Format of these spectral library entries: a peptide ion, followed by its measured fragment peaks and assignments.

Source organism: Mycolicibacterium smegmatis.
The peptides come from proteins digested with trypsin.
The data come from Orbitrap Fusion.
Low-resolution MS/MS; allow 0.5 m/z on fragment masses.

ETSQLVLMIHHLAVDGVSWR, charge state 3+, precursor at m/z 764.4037
(129.14 20)
(130.14 18)
(136.06 39)
(140.09 19)
(143.15 19)
(147.19 18)
(157.08 23) y1-H2O
(158.15 21)
(159.08 38) immonium W
(169.10 26)
(175.10 36) y1
(185.17 52)
(187.20 31)
(198.04 31)
(199.16 25)
(201.17 23)
(213.17 62) b2-H2O
(215.07 22)
(216.10 67)
(217.09 19)
(227.14 21)
(229.16 19)
(231.07 24) b2
(251.14 25)
(258.16 48)
(275.17 32)
(299.28 32)
(300.20 21)
(317.15 29)
(326.35 21)
(329.22 21)
(344.18 25) y2-NH3
(410.34 19)
(420.23 20)
(428.19 47) b4-H2O
(541.36 36) b5-H2O
(570.60 50) y10^2
(571.39 18)
(583.30 18)
(604.44 84) y5
(605.27 25) y5 M+1
(632.38 18)
(639.11 61) y11^2
(667.44 19)
(672.65 19)
(719.47 25) y6
(731.41 20)
(760.56 46)
(761.61 28)
(817.77 100) y14^2
(818.61 26)
(867.20 82) y15^2
(867.92 31)
(889.49 63) y8
(890.56 33) y8 M+1
(923.80 38) y16^2
(979.27 18)
(1002.61 67) y9
(1003.45 38) y9 M+1
(1031.20 18) y18^2
(1080.59 19)
(1139.64 70) y10
(1140.64 47) y10 M+1
(1276.74 35) y11
Assignment confidence: 99%

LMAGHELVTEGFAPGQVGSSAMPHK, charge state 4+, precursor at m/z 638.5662
(120.21 28) immonium F
(129.14 34) y1-H2O
(155.06 19)
(157.20 18)
(169.07 65)
(172.11 30)
(173.09 16)
(175.11 20)
(177.26 32)
(187.16 24) b4^2
(201.12 16)
(203.20 16)
(205.16 26)
(217.18 47) a2
(231.14 25)
(232.09 18)
(235.19 32)
(244.06 18)
(245.08 20) b2
(266.13 23) y2-H2O
(283.13 91)
(284.22 51) y2
(288.19 30) a3
(354.31 33)
(363.23 30) y3-H2O
(381.24 99) y3
(382.25 52)
(395.17 19)
(412.26 19)
(508.28 21)
(512.42 24) y4
(513.19 21)
(526.29 15)
(545.52 24)
(574.45 32)
(583.26 18) y5
(589.52 32)
(598.30 68) y12^2
(599.00 87)
(611.40 18)
(634.03 46) y13^2
(670.34 16) y6
(701.42 32)
(702.41 20)
(720.48 16)
(752.37 39) b7
(753.47 29)
(757.48 27) y7
(814.43 100) y8
(815.44 48) y8 M+1
(816.40 18)
(821.46 17)
(823.56 22)
(824.43 20)
(851.59 53)
(852.58 19)
(913.54 37) y9
(934.47 15) b9-H2O
(952.66 16) b9
(1098.57 24) y11
(1138.58 20) b11
(1139.70 16) b11 M+1
(1195.66 40) y12
(1196.71 29) y12 M+1
Assignment confidence: 99%

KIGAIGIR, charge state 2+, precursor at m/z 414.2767
(129.11 77)
(130.11 6)
(133.11 1)
(141.09 2)
(143.17 4)
(147.13 1)
(152.18 2)
(155.03 1)
(156.05 3)
(157.13 4) y1-H2O
(158.07 6) y1-NH3
(159.11 1)
(169.09 2)
(170.21 1)
(171.12 6)
(175.15 20) y1
(176.05 1)
(180.15 1)
(181.12 2)
(183.13 1)
(185.05 2)
(196.30 1)
(197.15 23)
(198.16 2)
(199.12 1)
(200.16 1)
(214.14 4) a2
(215.18 4)
(217.21 1)
(224.15 5) b2-H2O
(225.18 4)
(228.49 2)
(234.81 1)
(242.20 9) b2
(243.07 1)
(271.19 6)
(299.17 12) b3
(300.21 3)
(315.15 6)
(327.29 2)
(328.25 11) y3-NH3
(345.28 4) y3
(355.29 4)
(384.25 5)
(385.36 2)
(405.65 2)
(412.25 5)
(441.30 5) y4-NH3
(442.31 2) y4-NH3 M+1
(458.34 7) y4
(459.31 2) y4 M+1
(497.27 1)
(529.37 5) y5
(530.25 1) y5 M+1
(568.41 1)
(569.37 3) y6-NH3
(586.38 100) y6
(587.39 20) y6 M+1
(681.47 1)
(682.40 2) y7-NH3
(699.48 50) y7
(700.42 14) y7 M+1
(709.51 5)
(710.46 2)
Assignment confidence: 99%

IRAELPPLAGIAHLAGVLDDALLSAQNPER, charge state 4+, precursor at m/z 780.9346
(175.10 21) y1
(183.12 8)
(185.14 14)
(199.19 7)
(201.13 13) y3^2
(227.21 12)
(229.10 8)
(243.08 6)
(314.10 8)
(340.79 20) b6^2
(344.14 13)
(384.18 11) y3-NH3
(389.36 9) b7^2
(401.30 20) y3
(445.44 6)
(446.23 8)
(470.23 7) b4
(481.48 9) b9^2
(498.34 7) y4-NH3
(500.22 7)
(515.34 21) y4
(531.66 10)
(583.42 13) b5
(584.49 10)
(643.28 37) y5
(644.25 13) y5 M+1
(670.28 14)
(671.10 23)
(714.38 29) y6
(715.38 13) y6 M+1
(726.89 17) b14^2
(727.70 8)
(736.08 9)
(762.61 33) b15^2
(791.24 54) b16^2
(792.14 16)
(801.44 71) y7
(802.47 29) y7 M+1
(826.74 20)
(840.78 75) b17^2
(841.64 19)
(890.45 8) b8
(892.53 7)
(897.26 19) b18^2
(898.04 11)
(908.82 7)
(909.48 8)
(914.56 36) y8
(915.48 17) y8 M+1
(955.06 22)
(961.62 7) b9
(1012.37 70) b20^2
(1013.09 31)
(1022.29 10)
(1027.57 8) y9
(1033.71 17)
(1034.69 12)
(1047.92 100) b21^2
(1048.75 33)
(1090.26 9)
(1104.47 19) b22^2
(1105.30 9)
(1133.61 6)
(1202.81 13) b12
Assignment confidence: 99%